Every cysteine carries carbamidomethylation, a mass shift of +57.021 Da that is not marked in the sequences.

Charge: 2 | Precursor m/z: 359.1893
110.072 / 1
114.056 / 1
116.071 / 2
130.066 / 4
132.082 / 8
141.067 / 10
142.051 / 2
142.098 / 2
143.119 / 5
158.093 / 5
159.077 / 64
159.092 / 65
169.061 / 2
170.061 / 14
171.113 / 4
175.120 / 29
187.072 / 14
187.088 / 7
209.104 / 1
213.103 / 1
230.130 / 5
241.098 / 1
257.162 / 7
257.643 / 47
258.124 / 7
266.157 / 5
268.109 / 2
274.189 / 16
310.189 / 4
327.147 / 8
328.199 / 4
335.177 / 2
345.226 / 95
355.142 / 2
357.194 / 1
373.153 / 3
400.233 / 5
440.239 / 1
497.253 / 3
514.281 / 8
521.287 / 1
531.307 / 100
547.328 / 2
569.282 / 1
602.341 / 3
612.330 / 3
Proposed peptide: DAWAVR (0.98)
Chemical formula: C32H48N10O9
Monoisotopic mass: 716.3606 Da
Bonds covered: 5 of 5
Precursor neutral mass: 716.364 Da
Residues the ladder does not order: none
Explained peaks: 143.119: int. AV-CO; 158.093: y1-NH3; 159.077: a2; 159.092: immonium W; 169.061: b2-H2O; 171.113: int. AV; 175.120: y1; 187.072: b2; 230.130: int. AW-CO; 257.162: y2-NH3; 257.643: y4-NH3²⁺; 258.124: int. AW; 266.157: y4²⁺; 274.189: y2; 328.199: y3-NH3; 345.226: y3; 355.142: b3-H2O; 357.194: int. WAV; 373.153: b3; 514.281: y4-NH3; 531.307: y4; 602.341: y5

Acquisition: Taxon: Homo sapiens. The digestion used trypsin. The spectra were recorded with HCD fragmentation.